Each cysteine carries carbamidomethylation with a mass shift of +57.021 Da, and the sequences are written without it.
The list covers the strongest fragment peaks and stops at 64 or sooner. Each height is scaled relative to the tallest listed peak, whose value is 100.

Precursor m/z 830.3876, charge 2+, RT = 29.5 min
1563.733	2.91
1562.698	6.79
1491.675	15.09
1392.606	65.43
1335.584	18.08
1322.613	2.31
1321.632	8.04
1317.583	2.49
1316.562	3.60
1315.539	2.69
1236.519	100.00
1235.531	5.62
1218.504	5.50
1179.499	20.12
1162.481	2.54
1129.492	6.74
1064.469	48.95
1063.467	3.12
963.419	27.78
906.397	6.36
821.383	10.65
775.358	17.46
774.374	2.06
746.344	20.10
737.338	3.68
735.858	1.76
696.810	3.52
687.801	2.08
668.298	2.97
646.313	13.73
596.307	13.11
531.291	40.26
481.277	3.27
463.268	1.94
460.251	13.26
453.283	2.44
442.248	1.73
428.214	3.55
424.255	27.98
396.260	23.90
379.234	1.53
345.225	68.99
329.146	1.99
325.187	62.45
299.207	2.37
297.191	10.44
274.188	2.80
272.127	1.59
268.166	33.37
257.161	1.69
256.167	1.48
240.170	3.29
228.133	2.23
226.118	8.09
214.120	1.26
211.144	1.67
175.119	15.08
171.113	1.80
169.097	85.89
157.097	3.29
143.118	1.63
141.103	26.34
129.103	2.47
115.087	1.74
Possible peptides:
  PAVGVGDTGMEDAN[Deamidated]AVR 99%
Formula: C67H110N20O27S
Theoretical neutral mass: 1658.7570 Da
Matched intensity: 94%
From protein: Sialic acid-binding Ig-like lectin 12 (SIGLEC12, Q96PQ1)
Protein's organism: Homo sapiens
Order not shown by the fragments: none
Explained peaks:
ion	m/z
internal VG-CO	129.103
a2	141.103
internal AV-CO	143.118
internal VG	157.097
b2	169.097
internal AV	171.113
y1	175.119
internal GVG	214.120
internal AVG	228.133
a3	240.170
internal VGV	256.167
y2-NH3	257.161
b3	268.166
y2	274.188
a4	297.191
b4	325.187
internal GVGD	329.146
y3	345.225
a5	396.260
b5	424.255
a6	453.283
y4	460.251
b6-H2O	463.268
b6	481.277
y5	531.291
b7	596.307
y6	646.313
y13^2	668.298
y14-H2O^2	687.801
y14^2	696.810
y15-H2O^2	737.338
y15^2	746.344
y7	775.358
precursor-H2O^2	821.383
y8	906.397
y9	963.419
y10	1064.469
b12	1129.492
y11-NH3	1162.481
y11	1179.499
y12-H2O	1218.504
y12	1236.519
b14	1315.539
y13-H2O	1317.583
y13	1335.584
y14	1392.606
y15	1491.675
y16	1562.698

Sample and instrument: The sample was obtained from Homo sapiens. The peptides come from proteins digested with trypsin. Precursors were fragmented using HCD.